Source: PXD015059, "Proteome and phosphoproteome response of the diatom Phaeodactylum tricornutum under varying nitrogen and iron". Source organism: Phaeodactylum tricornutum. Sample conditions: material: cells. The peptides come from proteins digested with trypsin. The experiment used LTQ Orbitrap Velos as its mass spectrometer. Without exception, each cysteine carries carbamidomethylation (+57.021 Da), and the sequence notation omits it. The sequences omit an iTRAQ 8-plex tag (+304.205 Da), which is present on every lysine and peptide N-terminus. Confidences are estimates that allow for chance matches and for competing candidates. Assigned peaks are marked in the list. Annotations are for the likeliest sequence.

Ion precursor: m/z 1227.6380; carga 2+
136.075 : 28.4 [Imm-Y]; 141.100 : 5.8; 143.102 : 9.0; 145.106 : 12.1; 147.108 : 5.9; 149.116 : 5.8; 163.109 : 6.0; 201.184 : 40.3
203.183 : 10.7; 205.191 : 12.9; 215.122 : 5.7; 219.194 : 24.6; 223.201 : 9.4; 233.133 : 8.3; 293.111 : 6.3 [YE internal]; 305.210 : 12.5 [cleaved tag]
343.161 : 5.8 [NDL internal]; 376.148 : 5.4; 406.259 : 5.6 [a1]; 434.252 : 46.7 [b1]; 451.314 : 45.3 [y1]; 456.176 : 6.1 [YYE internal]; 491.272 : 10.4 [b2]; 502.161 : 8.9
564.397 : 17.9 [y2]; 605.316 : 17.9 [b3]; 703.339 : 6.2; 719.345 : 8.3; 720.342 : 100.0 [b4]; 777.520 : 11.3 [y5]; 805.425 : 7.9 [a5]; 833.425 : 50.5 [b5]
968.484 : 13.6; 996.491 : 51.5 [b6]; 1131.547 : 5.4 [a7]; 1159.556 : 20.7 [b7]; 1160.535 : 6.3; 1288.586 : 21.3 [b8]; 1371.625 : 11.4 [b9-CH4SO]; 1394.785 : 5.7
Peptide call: EGNDLYYEM(ox)IEGGVIK
Chance of being right: 99%
Runners-up: none
PTMs: oxidation on M9 | Elemental formula: C95[13C]14H172N24[15N]2O35S | Share of listed intensity explained: 70% | Bond coverage: 11 of 15 | Protein match: ATP synthase subunit beta (atpB, B7FS46) | Location: 213-228 | Taxon: Phaeodactylum tricornutum | Observed mass: 2453.261 Da